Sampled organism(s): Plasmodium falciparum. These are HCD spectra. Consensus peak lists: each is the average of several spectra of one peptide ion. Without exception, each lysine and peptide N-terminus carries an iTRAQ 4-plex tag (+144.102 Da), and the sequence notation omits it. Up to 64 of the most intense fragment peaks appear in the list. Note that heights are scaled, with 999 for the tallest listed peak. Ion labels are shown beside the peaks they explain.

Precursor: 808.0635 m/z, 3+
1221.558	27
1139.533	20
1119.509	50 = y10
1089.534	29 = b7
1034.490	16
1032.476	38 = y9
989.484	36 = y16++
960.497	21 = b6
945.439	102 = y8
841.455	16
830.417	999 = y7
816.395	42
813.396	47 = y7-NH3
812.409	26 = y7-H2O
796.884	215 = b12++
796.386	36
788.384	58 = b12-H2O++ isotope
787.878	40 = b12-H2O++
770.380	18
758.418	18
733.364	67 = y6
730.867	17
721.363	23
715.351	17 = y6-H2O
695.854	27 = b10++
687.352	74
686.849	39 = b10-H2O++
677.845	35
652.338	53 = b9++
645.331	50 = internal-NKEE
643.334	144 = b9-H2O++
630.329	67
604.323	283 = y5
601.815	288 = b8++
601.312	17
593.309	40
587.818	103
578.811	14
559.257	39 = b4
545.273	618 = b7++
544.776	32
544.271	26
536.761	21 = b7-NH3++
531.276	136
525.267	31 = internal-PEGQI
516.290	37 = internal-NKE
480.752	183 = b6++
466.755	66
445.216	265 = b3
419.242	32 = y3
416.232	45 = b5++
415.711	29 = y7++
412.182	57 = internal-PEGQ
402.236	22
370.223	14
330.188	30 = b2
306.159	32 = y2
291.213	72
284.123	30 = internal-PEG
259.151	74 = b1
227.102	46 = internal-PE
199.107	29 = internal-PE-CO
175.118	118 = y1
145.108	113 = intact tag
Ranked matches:
  NADNKEELTSSDPEGQIMR - 99%
Elemental formula: C93[13C]6H164N28[15N]2O38S
Calculated monoisotopic mass: 2421.1686 Da
Share of listed intensity explained: 82%
Backbone bonds with an ion: 17 of 18
Order not shown by the fragments: G15-Q16